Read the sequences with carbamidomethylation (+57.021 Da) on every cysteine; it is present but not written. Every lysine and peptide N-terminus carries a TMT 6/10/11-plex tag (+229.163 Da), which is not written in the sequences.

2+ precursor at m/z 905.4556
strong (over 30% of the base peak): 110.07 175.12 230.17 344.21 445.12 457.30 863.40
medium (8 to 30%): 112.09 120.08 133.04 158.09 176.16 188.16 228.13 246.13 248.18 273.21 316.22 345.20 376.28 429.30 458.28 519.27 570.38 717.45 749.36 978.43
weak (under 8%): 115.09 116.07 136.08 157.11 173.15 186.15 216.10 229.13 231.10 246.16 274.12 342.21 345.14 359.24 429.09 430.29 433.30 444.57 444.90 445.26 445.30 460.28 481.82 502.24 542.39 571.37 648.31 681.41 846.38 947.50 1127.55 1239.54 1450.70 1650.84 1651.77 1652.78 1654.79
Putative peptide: NLLFN(deam)DNTECLAR, 95%
PTMs: deamidation on N5; Precursor mass error: +2.0 ppm; Species: Homo sapiens; Neutral mass: 1808.897 Da; Residues whose order the peaks leave open: none
Fragment ions: 175.12 = y1, 246.16 = y2, 359.24 = y3, 519.27 = y4, 648.31 = y5, 749.36 = y6, 863.40 = y7, 978.43 = y8, 344.21 = b1, 457.30 = b2, 570.38 = b3, 717.45 = b4, 947.50 = b6, 157.11 = y1-18, 158.09 = y1-17, 229.13 = y2-17, 342.21 = y3-17, 502.24 = y4-17, 846.38 = y7-17, 316.22 = a1, 429.30 = a2, 542.39 = a3, 216.10 = internal NT, 231.10 = internal TE, 246.13 = internal CL-28, 274.12 = internal CL, 345.14 = internal NTE, 112.09 = imm. R-17, 120.08 = imm. F, 133.04 = imm. C(cam), 230.17 = whole tag

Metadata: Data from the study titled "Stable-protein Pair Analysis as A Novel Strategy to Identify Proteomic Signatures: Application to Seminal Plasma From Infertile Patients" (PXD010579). Species sampled: Homo sapiens. Proteins were proteolysed with trypsin. Fragmentation was carried out by HCD, with LTQ Orbitrap Velos as the instrument.